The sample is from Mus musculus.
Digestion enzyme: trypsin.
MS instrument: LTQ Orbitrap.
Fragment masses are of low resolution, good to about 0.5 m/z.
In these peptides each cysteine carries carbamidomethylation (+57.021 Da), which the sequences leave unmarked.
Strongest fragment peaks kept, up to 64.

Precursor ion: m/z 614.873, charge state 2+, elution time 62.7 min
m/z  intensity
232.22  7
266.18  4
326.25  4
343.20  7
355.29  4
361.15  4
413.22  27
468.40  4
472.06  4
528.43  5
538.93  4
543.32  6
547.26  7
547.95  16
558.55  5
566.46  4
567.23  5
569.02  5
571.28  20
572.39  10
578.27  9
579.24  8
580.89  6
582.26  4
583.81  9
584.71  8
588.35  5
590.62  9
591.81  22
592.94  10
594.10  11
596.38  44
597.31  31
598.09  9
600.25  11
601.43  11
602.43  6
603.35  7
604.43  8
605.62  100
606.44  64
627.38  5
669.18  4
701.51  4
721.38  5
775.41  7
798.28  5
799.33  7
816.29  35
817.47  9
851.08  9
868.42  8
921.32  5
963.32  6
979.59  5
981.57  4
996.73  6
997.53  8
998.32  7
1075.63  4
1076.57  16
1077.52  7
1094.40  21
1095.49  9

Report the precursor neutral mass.
The calculation (m/z − 1.00728) × 2 returns 1227.731 Da.

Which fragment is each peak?
ion	m/z
y2	266.18
y3	413.22
y5	627.38
y7	868.42
y8	997.53
y9	1094.40
y9++	547.95
b2	232.22
b3	361.15
b6	701.51
b7	816.29
b8	963.32
b9	1076.57
y8-H2O	979.59
b3-H2O	343.20
b4-NH3	472.06
b7-H2O	798.28
b7-NH3	799.33
p-H2O++	605.62
b7 isotope	817.47
y9 isotope	1095.49

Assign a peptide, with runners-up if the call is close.
K[Label:13C(6)]PEQIVDFLK[Label:13C(6)]
Estimated probability: 0.99

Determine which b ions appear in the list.
b2, b3, b6, b7, b8 and b9.

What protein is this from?
Serine/threonine-protein phosphatase 6 regulatory subunit 3 (Ppp6r3, Q922D4), residues 135 to 144.

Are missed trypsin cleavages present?
No.